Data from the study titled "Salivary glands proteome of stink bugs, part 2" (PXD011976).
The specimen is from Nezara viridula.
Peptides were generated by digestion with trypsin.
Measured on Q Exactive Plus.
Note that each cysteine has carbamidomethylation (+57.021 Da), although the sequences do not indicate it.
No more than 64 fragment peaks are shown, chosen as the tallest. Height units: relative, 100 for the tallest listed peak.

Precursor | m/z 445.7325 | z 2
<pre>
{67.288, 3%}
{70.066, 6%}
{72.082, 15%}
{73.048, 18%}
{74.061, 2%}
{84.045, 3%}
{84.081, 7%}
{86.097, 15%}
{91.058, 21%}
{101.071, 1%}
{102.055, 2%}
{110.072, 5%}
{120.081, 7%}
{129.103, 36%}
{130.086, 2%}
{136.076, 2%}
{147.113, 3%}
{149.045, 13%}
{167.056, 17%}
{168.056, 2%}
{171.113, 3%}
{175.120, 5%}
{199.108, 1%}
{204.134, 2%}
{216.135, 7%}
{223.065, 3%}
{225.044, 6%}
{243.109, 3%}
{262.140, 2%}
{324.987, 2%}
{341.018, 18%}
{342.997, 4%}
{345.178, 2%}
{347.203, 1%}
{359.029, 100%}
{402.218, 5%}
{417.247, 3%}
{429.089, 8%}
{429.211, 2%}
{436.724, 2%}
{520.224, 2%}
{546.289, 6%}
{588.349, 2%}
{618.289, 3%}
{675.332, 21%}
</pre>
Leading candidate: SKEEIER [firm]
Calculated monoisotopic mass: 889.4505 Da
Share of listed intensity explained: 20%
Cleavages seen: 5 of 6
Measured neutral mass: 889.450 Da
Residues the ladder does not order: I5-E6
Fragment annotation: 84.045 Imm-E-H2O, 84.081 Imm-K-NH3, 86.097 Imm-L/I, 102.055 Imm-E, 175.120 y1, 199.108 b2-NH3, 216.135 b2, 345.178 b3, 402.218 y6++, 417.247 y3, 436.724 precursor-H2O++, 546.289 y4, 675.332 y5